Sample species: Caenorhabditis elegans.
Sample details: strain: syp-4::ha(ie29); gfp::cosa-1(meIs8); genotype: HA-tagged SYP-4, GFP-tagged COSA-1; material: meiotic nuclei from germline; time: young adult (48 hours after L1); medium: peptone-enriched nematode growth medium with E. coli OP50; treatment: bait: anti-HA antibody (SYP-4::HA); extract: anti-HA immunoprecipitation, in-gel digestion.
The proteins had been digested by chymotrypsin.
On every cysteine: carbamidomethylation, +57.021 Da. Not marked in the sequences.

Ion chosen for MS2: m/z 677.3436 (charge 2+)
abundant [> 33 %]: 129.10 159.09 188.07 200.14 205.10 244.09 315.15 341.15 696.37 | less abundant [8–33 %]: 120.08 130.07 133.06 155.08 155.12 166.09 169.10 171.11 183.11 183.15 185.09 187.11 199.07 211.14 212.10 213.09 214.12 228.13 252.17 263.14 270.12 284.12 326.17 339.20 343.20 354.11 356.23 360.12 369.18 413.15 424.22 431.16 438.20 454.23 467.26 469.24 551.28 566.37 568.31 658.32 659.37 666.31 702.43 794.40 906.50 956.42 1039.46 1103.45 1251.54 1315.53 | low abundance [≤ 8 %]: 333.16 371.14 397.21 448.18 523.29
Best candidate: NLKPDQPIDQW
Confidence in the match: firm, 99%
Modifications: none
From protein: Intestinal acid PHOsphatase (pho-13, Q19175)
Protein's organism: Caenorhabditis elegans
Specificity: one end was not made by the enzyme
Order not fixed by the main ion series: N1-L2, P4-D5
Peak assignments: y1 205.10; y2 333.16; y3 448.18; y5 658.32; b2 228.13; b3 356.23; b5 568.31; b6 696.37; b7^2 397.21; b8 906.50; y2-H2O 315.15; y3-NH3 431.16; b3-NH3 339.20; b5-NH3 551.28; a2 200.14; internal PID 326.17; internal PDQ 341.15; internal PDQP 438.20; internal DQPI 454.23; internal KPDQ 469.24; internal PDQPID 666.31; immonium W 159.09